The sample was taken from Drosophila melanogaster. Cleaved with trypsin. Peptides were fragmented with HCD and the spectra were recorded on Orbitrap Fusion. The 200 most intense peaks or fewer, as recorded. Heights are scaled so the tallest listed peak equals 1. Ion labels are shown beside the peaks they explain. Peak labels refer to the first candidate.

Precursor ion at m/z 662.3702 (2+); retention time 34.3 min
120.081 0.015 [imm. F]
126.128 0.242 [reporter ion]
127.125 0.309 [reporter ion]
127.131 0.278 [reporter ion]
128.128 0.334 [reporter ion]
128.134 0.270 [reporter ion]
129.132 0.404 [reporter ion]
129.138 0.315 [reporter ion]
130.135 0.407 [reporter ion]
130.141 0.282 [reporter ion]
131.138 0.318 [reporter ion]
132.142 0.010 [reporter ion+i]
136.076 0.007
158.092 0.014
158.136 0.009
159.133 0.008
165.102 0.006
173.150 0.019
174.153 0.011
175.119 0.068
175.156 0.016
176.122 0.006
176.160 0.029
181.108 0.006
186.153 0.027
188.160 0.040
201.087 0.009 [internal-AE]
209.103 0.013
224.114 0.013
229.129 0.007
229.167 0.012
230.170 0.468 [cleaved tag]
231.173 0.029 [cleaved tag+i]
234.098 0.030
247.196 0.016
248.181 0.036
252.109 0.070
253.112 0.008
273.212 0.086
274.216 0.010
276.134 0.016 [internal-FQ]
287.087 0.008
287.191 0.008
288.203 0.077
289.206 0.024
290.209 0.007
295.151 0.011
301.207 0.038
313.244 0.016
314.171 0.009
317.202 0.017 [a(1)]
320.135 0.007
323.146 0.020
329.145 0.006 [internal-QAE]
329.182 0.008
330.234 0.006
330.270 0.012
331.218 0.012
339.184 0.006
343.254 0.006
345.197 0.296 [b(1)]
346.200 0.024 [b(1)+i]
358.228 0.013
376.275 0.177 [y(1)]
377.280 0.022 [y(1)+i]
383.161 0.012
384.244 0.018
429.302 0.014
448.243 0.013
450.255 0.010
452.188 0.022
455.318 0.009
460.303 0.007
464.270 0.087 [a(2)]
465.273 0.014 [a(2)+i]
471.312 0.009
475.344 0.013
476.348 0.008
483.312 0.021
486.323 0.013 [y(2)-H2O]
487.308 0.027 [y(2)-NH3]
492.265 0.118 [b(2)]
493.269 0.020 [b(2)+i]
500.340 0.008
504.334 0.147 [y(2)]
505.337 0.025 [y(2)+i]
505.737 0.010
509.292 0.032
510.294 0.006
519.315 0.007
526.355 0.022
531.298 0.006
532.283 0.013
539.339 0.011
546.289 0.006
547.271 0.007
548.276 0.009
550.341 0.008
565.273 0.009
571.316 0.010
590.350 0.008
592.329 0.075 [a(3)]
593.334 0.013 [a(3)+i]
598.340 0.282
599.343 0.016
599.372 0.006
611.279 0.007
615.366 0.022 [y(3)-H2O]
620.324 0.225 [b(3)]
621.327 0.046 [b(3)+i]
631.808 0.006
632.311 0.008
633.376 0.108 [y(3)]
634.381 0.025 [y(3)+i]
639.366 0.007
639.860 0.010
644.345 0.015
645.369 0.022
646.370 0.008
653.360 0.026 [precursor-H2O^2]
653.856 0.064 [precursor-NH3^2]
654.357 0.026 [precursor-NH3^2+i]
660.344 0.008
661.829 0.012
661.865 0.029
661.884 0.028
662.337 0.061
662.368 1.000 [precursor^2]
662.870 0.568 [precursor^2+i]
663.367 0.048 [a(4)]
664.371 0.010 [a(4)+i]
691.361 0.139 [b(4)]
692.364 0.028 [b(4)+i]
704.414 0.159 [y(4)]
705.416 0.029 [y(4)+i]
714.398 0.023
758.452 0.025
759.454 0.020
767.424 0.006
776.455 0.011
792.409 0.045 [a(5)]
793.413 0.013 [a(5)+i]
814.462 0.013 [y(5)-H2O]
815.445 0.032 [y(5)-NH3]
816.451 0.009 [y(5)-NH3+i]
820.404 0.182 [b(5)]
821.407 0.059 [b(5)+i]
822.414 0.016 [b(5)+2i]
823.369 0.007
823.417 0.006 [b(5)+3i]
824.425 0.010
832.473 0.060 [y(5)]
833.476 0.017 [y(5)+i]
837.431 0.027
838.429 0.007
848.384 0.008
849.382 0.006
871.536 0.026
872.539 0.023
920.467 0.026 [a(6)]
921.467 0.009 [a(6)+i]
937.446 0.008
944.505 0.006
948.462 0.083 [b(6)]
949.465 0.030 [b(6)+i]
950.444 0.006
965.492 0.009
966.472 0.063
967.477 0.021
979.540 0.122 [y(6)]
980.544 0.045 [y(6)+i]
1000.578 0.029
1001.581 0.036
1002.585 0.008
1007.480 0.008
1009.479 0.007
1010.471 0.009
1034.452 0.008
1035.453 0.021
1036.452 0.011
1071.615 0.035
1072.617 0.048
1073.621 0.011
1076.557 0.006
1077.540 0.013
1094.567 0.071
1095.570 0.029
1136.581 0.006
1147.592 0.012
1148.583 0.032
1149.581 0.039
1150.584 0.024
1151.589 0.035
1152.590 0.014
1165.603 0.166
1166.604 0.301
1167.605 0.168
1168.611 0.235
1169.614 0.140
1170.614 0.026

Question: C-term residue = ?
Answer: Residue: lysine (K).

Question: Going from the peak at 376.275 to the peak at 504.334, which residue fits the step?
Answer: The step is 128.059; glutamine (Q) has residue mass 128.059 and matches it.

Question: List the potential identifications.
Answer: [TMT6plex]-DFQAEQK[TMT6plex]
Chance of being right: 99%